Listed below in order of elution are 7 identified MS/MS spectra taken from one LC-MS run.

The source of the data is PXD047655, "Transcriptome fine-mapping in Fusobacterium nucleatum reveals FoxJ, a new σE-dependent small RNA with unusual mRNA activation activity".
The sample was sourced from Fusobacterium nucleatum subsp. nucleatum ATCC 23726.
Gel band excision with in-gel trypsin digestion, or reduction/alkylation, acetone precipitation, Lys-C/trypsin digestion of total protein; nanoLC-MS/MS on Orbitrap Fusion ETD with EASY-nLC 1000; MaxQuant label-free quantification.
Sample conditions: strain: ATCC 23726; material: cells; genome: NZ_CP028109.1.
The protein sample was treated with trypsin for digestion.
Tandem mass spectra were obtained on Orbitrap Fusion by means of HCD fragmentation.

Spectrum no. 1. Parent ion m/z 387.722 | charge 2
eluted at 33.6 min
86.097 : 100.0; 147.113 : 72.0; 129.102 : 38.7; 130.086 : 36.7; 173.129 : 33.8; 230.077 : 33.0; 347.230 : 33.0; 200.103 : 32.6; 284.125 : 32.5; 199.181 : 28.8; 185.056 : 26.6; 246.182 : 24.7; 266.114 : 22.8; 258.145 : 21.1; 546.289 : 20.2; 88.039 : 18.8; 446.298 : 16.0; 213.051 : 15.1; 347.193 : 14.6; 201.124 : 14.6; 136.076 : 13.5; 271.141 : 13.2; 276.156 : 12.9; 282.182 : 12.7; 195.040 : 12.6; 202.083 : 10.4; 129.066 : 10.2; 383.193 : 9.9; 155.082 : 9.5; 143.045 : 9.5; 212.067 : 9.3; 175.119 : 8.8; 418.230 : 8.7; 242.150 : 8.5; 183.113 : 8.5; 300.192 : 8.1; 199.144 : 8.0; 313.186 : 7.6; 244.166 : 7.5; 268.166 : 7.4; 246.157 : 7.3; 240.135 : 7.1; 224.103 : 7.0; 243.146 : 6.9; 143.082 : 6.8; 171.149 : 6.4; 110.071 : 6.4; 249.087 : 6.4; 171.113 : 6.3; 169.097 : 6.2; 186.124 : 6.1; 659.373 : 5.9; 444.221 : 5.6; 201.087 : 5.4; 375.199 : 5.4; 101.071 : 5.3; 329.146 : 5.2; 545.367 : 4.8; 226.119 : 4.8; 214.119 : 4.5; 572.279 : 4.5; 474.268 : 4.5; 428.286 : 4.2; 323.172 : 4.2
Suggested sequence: DNVVTVK
Confidence: 0.99
Modified residues: none
Source protein: Large ribosomal subunit protein uL6 (rplF, Q8RIH1)
Peak identities:
ion	m/z
a1	88.039
y1-H2O	129.102
y1-NH3	130.086
y1	147.113
a2	202.083
b2-H2O	212.067
b2-NH3	213.051
b2	230.077
y2	246.182
int(VVT-H2O)	282.182
int(VVT)	300.192
int(NVV)	313.186
b3	329.146
y3	347.230
y4-H2O	428.286
y4	446.298
y5	545.367
Looks chimeric with: ILGAAAEK/2 at m/z 386.73, with y2 276.156, y3 347.193, y4 418.230, y6 546.289, y7 659.373

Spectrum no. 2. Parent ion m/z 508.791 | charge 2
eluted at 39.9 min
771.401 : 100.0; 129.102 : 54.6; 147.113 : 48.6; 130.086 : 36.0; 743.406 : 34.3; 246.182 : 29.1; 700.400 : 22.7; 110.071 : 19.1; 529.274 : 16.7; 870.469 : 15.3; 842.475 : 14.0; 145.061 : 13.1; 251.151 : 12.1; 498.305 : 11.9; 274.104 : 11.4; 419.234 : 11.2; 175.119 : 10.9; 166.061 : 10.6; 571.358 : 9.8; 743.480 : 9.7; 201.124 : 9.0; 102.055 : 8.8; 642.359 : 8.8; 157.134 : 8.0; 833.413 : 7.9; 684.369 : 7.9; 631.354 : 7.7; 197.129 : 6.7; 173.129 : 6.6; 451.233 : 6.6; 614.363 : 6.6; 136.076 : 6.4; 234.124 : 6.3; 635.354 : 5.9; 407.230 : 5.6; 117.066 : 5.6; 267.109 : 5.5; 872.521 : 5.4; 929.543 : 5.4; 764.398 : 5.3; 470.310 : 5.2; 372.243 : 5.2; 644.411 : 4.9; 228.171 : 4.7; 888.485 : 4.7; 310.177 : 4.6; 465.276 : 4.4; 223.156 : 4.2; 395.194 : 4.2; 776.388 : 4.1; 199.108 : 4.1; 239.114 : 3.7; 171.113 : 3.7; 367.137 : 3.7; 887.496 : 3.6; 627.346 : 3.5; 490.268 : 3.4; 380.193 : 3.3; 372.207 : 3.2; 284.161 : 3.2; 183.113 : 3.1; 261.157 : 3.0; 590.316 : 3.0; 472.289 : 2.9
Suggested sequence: SGEVRLEVK
Confidence: 0.99
Modified residues: none
Source protein: Autotransporter beta-domain protein (HMPREF0397_1159, D5RD74)
Peak identities:
ion	m/z
E immonium	102.055
a2	117.066
y1-H2O	129.102
y1-NH3	130.086
b2	145.061
y1	147.113
y2-H2O	228.171
y2	246.182
b3	274.104
y6++	372.243
y8++	465.276
int(EVRL)	498.305
b5	529.274
a6	614.363
b6	642.359
y5	644.411
a7	743.406
y6	743.480
b7	771.401
a8	842.475
b8	870.469
y7	872.521
y8	929.543

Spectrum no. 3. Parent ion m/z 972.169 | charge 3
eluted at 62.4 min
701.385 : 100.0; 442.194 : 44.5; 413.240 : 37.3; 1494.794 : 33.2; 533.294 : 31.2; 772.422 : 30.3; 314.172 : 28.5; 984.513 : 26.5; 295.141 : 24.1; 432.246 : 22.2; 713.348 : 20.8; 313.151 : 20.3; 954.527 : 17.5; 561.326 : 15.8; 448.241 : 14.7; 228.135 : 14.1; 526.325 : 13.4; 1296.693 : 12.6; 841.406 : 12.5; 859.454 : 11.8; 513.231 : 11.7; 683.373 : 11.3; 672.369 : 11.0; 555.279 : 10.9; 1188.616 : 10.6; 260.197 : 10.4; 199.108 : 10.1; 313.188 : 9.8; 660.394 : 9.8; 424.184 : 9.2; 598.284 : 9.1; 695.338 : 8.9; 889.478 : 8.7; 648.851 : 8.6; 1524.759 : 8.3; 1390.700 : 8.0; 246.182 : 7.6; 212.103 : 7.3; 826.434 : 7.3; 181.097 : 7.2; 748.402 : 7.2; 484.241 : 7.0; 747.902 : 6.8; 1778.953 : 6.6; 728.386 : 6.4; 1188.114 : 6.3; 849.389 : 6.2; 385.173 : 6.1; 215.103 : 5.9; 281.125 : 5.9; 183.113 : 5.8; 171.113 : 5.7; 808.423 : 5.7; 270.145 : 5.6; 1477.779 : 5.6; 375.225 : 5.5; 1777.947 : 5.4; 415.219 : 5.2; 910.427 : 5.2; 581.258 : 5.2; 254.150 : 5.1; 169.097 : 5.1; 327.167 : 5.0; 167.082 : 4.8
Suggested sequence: INPTNPESAVNPSVPTPSKPTNPTNNVK
Confidence: 0.90
Modified residues: none
Source protein: Peptidase S8/S53 domain-containing protein (HMPREF0397_0100, D5RA65)
Peak identities:
ion	m/z
b2	228.135
y2	246.182
y12++	648.851
y6	672.369
y14++	747.902
y14++ isotope	748.402
y17++	889.478
y9	984.513
y23++	1188.114
y23++ isotope	1188.616
y12	1296.693
y14-NH3	1477.779
y14	1494.794
y17	1777.947
y17 isotope	1778.953

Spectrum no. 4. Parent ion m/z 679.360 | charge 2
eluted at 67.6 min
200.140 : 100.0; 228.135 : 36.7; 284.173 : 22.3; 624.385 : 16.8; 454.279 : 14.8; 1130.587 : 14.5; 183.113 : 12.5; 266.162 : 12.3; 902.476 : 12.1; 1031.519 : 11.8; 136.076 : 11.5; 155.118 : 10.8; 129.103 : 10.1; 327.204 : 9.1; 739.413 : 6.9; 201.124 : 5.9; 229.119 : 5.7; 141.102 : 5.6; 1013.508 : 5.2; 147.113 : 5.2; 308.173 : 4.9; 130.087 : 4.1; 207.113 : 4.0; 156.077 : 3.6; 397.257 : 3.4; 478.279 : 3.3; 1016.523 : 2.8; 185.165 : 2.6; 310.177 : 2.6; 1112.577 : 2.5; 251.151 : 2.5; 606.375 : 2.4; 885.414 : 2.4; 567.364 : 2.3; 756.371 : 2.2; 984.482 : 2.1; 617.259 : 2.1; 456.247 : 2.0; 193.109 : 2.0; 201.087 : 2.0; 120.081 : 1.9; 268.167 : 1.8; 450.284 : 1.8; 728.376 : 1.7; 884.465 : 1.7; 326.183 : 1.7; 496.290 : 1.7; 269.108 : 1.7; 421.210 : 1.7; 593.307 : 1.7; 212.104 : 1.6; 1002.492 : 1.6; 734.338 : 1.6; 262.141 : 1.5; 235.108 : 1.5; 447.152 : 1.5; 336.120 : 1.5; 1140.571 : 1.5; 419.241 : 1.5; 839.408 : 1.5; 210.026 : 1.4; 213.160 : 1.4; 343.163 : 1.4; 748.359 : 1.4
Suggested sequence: NIVEYDGIGLHK
Confidence: 0.99
Modified residues: none
Source protein: UDP-3-O-acyl-N-acetylglucosamine deacetylase (lpxC, D5RAK2)
Peak identities:
ion	m/z
y1-H2O	129.103
y1-NH3	130.087
Y immonium	136.076
y1	147.113
int(IV-CO)	185.165
a2	200.140
int(VE-CO)	201.124
int(IV)	213.160
b2	228.135
int(VE)	229.119
int(LH)	251.151
y2-H2O	266.162
y2	284.173
int(GLH)	308.173
b3-NH3	310.177
b3	327.204
int(YDG)	336.120
int(DGIG)	343.163
y3	397.257
y4	454.279
b4	456.247
y5	567.364
y6	624.385
b6	734.338
y7	739.413
y8-H2O	884.465
y8	902.476
y9-H2O	1013.508
y9	1031.519
y10-H2O	1112.577
y10	1130.587

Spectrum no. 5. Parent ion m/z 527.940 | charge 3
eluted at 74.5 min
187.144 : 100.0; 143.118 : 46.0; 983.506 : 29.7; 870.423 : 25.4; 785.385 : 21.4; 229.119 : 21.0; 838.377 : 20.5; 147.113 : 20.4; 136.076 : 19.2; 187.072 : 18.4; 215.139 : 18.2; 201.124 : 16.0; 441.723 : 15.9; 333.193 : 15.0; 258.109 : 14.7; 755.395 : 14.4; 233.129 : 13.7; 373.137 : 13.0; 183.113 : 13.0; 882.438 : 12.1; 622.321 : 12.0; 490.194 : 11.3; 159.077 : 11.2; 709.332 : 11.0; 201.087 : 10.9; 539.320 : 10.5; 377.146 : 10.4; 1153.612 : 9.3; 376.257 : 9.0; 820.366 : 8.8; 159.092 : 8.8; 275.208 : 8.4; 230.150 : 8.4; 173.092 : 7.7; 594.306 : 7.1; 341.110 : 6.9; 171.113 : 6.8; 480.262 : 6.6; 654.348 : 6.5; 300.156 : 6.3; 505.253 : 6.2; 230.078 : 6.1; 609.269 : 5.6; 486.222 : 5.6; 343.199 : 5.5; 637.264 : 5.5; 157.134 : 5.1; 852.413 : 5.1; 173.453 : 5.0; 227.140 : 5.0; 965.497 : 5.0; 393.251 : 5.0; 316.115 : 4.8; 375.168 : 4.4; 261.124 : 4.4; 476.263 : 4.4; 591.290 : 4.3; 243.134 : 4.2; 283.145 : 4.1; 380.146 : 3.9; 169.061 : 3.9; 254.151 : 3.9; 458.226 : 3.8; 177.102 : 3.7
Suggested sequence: LDAEGILDTDYTKK
Confidence: 0.99
Modified residues: none
Source protein: Small ribosomal subunit protein uS2 (rpsB, Q8RIH7)
Peak identities:
ion	m/z
Y immonium	136.076
y1	147.113
a2	201.124
b2	229.119
int(AEG)	258.109
y2	275.208
b3	300.156
int(DAE)	316.115
int(DAEG)	373.137
y3	376.257
int(TDY)	380.146
a5	458.226
b5	486.222
y4	539.320
y5	654.348
y6	755.395
y7-H2O	852.413
y7	870.423
y8-H2O	965.497
y8	983.506
y10	1153.612

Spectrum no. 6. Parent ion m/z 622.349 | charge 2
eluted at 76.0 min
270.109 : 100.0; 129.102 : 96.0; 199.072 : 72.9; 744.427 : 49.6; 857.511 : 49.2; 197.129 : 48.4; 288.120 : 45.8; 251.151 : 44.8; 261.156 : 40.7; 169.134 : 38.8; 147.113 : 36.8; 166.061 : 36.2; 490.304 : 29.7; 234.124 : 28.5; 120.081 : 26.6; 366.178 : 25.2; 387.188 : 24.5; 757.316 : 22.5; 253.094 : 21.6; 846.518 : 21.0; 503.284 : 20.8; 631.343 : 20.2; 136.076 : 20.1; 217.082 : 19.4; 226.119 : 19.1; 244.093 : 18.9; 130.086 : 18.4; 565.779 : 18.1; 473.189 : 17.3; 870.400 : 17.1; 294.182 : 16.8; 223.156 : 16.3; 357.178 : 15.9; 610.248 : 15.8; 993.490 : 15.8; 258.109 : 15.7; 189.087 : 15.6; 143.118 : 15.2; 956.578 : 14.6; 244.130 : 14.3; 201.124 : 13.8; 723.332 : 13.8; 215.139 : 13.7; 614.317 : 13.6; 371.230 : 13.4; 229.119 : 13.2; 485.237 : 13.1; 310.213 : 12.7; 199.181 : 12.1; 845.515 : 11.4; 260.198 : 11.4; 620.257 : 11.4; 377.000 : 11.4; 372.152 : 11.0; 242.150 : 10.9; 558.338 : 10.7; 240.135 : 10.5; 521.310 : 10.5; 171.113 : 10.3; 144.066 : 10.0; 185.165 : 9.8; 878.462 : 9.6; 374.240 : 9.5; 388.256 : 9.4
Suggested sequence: DTAVILQDQLK
Confidence: 0.99
Modified residues: none
Source protein: ABC transporter, substrate-binding protein, family 5 (oppA3, D5RBV3)
Peak identities:
ion	m/z
y1-H2O	129.102
y1-NH3	130.086
y1	147.113
a2	189.087
b2-H2O	199.072
b2	217.082
y2	260.198
b3-H2O	270.109
b3	288.120
int(LQD)	357.178
y3-NH3	371.230
int(QDQ)	372.152
b4	387.188
y3	388.256
int(LQDQ)	485.237
y4	503.284
y5-NH3	614.317
y5	631.343
y6	744.427
y7	857.511
y8	956.578
Looks chimeric with: IHDLEDFINK/2 at m/z 622.32, with b2 251.151, y2 261.156, b3 366.178, y3 374.240, y4 521.310, b6 723.332, b7 870.400, y7 878.462, y8 993.490

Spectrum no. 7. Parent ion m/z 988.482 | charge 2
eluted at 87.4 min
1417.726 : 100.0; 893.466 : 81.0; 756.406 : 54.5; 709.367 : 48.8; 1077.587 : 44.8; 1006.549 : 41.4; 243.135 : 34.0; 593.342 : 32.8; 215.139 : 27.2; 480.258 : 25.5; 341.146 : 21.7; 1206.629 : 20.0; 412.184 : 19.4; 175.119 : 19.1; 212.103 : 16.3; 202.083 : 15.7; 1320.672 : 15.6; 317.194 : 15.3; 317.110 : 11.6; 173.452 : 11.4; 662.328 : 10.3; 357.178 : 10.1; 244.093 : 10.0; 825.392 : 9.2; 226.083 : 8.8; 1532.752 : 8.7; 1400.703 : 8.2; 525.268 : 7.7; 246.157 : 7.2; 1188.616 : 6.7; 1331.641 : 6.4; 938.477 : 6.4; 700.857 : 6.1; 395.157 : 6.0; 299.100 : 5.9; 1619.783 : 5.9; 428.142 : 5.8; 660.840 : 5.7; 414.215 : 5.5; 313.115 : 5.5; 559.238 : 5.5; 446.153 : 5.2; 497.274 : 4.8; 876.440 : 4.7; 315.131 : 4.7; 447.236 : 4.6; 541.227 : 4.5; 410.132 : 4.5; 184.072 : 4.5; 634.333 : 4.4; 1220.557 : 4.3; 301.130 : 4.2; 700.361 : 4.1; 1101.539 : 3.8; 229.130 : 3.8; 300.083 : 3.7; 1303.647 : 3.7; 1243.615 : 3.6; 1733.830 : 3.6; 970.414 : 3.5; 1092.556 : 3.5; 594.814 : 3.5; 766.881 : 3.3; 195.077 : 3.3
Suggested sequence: IENSDPNEALHYLYAAR
Confidence: 0.99
Modified residues: none
Source protein: Tetratricopeptide repeat protein (HMPREF0397_0477, D5RB92)
Peak identities:
ion	m/z
y1	175.119
int(NS-H2O)	184.072
int(NS)	202.083
int(PN)	212.103
a2	215.139
int(EN-H2O)	226.083
y2-NH3	229.130
b2	243.135
int(EN)	244.093
y2	246.157
int(NSD-H2O)	299.100
int(HY)	301.130
int(NEA)	315.131
int(NSD)	317.110
y3	317.194
int(PNE)	341.146
b3	357.178
int(PNEA)	412.184
int(LHY)	414.215
int(ENSD)	446.153
y4	480.258
int(PNEAL)	525.268
b5-H2O	541.227
b5	559.238
y5	593.342
y10-H2O++	594.814
y11++	660.840
int(PNEALH)	662.328
y12-H2O++	700.361
y12-NH3++	700.857
y12++	709.367
y6	756.406
y13++	766.881
y7-NH3	876.440
y7	893.466
b9	970.414
y8	1006.549
y9	1077.587
y10-H2O	1188.616
y10	1206.629
b11	1220.557
y11-NH3	1303.647
y11	1320.672
y12-NH3	1400.703
y12	1417.726
y13	1532.752
y14	1619.783
y15	1733.830